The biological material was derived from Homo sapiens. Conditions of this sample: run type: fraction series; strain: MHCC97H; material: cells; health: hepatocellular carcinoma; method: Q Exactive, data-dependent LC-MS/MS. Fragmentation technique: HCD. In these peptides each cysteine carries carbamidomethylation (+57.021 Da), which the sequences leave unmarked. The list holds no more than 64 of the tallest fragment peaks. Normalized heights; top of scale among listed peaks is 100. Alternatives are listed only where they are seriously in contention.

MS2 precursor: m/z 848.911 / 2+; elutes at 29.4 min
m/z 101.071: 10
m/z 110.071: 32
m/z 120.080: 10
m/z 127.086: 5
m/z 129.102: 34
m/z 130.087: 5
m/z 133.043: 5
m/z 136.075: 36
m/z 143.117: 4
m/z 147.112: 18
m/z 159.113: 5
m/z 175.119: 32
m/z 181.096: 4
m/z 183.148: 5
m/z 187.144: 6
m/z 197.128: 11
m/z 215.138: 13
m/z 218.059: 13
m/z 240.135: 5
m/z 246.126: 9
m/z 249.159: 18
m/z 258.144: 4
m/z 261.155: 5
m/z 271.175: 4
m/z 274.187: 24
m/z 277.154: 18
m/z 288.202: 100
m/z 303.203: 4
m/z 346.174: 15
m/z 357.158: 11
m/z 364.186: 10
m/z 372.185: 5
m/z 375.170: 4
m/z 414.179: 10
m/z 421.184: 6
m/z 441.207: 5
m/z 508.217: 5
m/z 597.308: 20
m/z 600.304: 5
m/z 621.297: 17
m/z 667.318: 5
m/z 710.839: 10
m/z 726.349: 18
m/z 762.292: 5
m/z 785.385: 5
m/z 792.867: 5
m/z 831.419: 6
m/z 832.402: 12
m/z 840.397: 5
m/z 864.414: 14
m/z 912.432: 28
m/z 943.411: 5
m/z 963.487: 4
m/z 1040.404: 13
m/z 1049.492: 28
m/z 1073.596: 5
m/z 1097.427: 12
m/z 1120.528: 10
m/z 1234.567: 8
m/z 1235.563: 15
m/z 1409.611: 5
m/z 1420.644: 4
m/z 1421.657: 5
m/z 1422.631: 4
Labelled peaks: 110.071 is imm. H, 136.075 is imm. Y, 175.119 is y_1, 249.159 is a_2, 271.175 is y_2-NH3, 277.154 is b_2, 288.202 is y_2, 346.174 is b_3-H2O, 364.186 is b_3, 372.185 is internal-SVNA, 597.308 is y_5, 667.318 is y_11(2+), 710.839 is y_12(2+), 726.349 is y_6, 785.385 is b_7, 840.397 is precursor-NH3(2+), 912.432 is y_7, 1049.492 is y_8, 1120.528 is y_9, 1234.567 is y_10, 1409.611 is b_12, 1420.644 is y_12, 1421.657 is y_12 M+1
Peptide candidates: {"IYSVNAHWEHGDLR": "confident"}
Chemical formula: C76H109N23O22
Share of listed intensity explained: 54%
Bonds covered: 10 of 13
Taxon: Homo sapiens